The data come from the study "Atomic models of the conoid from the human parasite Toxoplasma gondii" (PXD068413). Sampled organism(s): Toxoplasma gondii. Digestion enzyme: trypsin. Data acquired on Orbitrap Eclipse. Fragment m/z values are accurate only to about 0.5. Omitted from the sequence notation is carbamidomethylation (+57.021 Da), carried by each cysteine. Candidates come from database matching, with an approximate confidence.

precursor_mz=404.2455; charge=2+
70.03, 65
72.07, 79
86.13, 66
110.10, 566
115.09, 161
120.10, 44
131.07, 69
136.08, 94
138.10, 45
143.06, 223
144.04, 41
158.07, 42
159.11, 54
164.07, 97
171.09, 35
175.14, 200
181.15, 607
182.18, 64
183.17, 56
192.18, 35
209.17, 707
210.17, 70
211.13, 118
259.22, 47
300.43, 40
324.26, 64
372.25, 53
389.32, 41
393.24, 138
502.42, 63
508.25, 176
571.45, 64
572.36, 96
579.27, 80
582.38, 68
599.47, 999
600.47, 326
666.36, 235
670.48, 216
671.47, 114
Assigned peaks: 175.14 (y1 +R), 389.32 (y3 +LT), 502.42 (y4 +L), 599.47 (y5 +P), 300.43 (y5++), 670.48 (y6 +A), 209.17 (b2 +HA), 158.07 (y1-NH3), 259.22 (y2-NH3), 372.25 (y3-NH3), 582.38 (y5-NH3), 181.15 (a2), 70.03 (immonium P), 86.13 (immonium L/I), 600.47 (y5 isotope), 671.47 (y6 isotope)
Proposed peptides:
* HAPLLTR, probability 99%
Theoretical neutral mass: 806.4763 Da; Backbone bonds with an ion: 5 of 6; From protein: Rhoptry protein ROP14 (ROP14, A0A125YXB1); Residues: 1050-1056; Taxon: Toxoplasma gondii; Observed mass: 806.476 Da; Order not shown by the fragments: L5-T6